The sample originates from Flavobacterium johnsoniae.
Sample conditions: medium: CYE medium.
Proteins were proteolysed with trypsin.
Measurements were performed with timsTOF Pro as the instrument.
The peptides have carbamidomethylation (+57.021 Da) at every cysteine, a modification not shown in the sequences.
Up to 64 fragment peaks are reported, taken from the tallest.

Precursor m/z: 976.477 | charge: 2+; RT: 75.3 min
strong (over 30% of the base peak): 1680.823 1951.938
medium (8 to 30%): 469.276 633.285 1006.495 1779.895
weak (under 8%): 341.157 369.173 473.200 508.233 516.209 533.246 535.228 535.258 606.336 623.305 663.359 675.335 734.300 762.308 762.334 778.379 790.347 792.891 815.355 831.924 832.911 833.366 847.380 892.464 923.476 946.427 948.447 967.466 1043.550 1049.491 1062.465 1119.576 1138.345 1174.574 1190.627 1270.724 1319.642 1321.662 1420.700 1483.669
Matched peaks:
mz,ion
469.276,y4
606.336,y5 +H
663.359,y6 +G
778.379,y7 +D
1006.495,y9 +DI
1119.576,y10 +L
1190.627,y11 +A
1319.642,y12 +E
1420.700,y13 +T
1680.823,y15 +PY
1779.895,y16 +V
369.173,b4
633.285,b6 +YT
762.334,b7 +E
833.366,b8 +A
1174.574,b11 +LDI
1483.669,b14 +DGH
831.924,y15-H2O²⁺
815.355,b8-H2O
967.466,parent-H2O²⁺
1951.938,parent
675.335,internal PYTEAL
Ranking:
* GDVPYTEALDIDGHPQPK - very strong, 99%
Chemical formula: C86H130N22O30
Share of listed intensity explained: 85%
Backbone bonds with an ion: 12 of 17
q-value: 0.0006
Observed mass: 1950.939 Da
Cleavage: one end was not made by the enzyme
Stretches of unproven order: G1-D2, D10-I11, P15-K18